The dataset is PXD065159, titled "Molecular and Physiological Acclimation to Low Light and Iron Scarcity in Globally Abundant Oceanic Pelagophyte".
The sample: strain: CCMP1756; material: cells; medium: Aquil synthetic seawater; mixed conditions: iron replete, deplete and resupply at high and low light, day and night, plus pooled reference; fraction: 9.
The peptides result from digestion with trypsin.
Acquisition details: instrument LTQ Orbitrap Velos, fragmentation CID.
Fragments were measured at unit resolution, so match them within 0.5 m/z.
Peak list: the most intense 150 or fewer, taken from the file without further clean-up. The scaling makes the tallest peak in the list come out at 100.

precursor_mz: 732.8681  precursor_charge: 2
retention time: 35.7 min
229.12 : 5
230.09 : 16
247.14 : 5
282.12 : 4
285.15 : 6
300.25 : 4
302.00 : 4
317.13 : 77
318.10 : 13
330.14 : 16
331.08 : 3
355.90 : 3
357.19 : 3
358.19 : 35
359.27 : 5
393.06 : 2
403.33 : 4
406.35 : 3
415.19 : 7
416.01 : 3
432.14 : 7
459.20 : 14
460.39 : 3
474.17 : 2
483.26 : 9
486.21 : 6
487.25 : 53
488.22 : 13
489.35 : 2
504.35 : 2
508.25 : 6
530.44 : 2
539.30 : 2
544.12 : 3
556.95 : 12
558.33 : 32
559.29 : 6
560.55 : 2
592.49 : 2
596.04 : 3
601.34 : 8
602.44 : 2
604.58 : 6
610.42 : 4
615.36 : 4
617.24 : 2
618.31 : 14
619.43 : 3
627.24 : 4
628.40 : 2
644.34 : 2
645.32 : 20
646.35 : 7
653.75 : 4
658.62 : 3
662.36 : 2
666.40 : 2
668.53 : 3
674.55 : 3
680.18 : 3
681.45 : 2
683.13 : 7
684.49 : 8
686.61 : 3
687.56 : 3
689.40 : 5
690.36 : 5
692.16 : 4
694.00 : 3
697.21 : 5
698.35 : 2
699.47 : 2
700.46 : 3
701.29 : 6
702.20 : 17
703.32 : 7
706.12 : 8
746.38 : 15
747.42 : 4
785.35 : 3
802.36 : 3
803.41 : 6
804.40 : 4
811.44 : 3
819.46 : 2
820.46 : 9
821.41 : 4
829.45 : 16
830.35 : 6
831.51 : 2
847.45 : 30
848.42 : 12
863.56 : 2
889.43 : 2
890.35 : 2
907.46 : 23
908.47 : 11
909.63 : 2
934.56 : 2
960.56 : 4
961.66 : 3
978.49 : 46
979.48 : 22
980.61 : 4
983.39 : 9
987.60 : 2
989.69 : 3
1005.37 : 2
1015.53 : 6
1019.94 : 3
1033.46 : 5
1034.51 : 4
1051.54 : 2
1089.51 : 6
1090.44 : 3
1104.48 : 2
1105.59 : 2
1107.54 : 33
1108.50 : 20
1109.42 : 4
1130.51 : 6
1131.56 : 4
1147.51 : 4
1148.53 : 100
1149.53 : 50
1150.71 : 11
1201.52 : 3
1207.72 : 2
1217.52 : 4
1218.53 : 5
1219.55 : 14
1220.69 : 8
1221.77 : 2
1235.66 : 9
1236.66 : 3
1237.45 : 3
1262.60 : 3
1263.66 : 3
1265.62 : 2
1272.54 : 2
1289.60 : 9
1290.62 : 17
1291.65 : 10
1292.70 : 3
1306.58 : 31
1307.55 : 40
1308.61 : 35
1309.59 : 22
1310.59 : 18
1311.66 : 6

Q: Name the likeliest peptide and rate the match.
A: (+229.16)-QEASTTWDAAR, probability 0.99

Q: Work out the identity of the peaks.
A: 229.12 is y2-NH3; 317.13 is y3; 330.14 is a1; 358.19 is b1; 359.27 is b1 13C; 415.19 is y4-NH3; 416.01 is y4-NH3 13C; 432.14 is y4; 459.20 is a2; 487.25 is b2; 488.22 is b2 13C; 558.33 is b3; 559.29 is b3 13C; 618.31 is y5; 619.43 is y5 13C; 627.24 is b4-H2O; 645.32 is b4; 646.35 is b4 13C; 701.29 is y6-H2O; 746.38 is b5; 747.42 is b5 13C; 802.36 is y7-H2O; 803.41 is y7-NH3; 820.46 is y7; 821.41 is y7 13C; 829.45 is b6-H2O; 847.45 is b6; 848.42 is b6 13C; 889.43 is y8-H2O; 907.46 is y8; 908.47 is y8 13C; 978.49 is y9; 979.48 is y9 13C; 1015.53 is b7-H2O; 1033.46 is b7; 1034.51 is b7 13C; 1089.51 is y10-H2O; 1107.54 is y10; 1108.50 is y10 13C; 1130.51 is b8-H2O; 1148.53 is b8; 1149.53 is b8 13C; 1201.52 is b9-H2O; 1219.55 is b9; 1220.69 is b9 13C; 1290.62 is b10; 1291.65 is b10 13C

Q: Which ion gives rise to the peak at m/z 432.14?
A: That peak, m/z 432.14, is y4: the last 4 residues (DAAR), charge 1+.

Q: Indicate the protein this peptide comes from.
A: SnoaL-like domain-containing protein (PECAL_1P07860, A0A8J2WDX5), residues 82 to 92; it is shared, with other genes numbering 1.

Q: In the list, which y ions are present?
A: y3, y4, y5, y7, y8, y9 and y10.

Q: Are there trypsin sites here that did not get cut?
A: None present.